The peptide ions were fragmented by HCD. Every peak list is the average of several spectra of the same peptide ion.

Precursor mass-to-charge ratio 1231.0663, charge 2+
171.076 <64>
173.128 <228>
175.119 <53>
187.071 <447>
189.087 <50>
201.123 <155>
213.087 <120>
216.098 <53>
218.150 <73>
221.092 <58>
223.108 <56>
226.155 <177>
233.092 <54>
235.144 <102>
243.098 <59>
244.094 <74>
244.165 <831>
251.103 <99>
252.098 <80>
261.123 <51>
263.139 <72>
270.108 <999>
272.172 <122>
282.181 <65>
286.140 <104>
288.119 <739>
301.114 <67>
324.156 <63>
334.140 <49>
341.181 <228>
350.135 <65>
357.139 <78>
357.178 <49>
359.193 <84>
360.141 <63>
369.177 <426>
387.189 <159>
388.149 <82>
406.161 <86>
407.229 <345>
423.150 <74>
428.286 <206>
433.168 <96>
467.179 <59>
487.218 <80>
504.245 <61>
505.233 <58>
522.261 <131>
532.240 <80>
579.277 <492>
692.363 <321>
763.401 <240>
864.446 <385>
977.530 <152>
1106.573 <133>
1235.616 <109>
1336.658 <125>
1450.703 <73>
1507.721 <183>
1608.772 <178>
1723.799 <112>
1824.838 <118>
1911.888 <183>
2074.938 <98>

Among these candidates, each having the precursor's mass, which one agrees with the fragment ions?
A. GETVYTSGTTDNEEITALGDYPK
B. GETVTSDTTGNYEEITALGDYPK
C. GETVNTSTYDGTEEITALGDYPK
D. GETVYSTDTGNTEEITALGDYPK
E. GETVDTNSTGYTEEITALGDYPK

D (GETVYSTDTGNTEEITALGDYPK).

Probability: 99%
Ions assigned:
244.165  y2
407.229  y3
522.261  y4
579.277  y5
692.363  y6
763.401  y7
864.446  y8
977.530  y9
1106.573  y10
1235.616  y11
1336.658  y12
1450.703  y13
1507.721  y14
1608.772  y15
1723.799  y16
1824.838  y17
1911.888  y18
2074.938  y19
187.071  b2
288.119  b3
387.189  b4
226.155  y2-H2O
504.245  y4-H2O
505.233  y4-NH3
270.108  b3-H2O
369.177  b4-H2O
532.240  b5-H2O
359.193  a4
171.076  internal ST-H2O
173.128  internal TV-CO
189.087  internal ST
201.123  internal TV
216.098  internal NT
223.108  internal YS-CO
233.092  internal YS-H2O
235.144  internal VY-CO
251.103  internal YS
261.123  internal YP
263.139  internal VY
286.140  internal LGD
357.178  internal ALGD
360.141  internal TEE
388.149  internal DTGN
433.168  internal GDYP
467.179  internal YSTD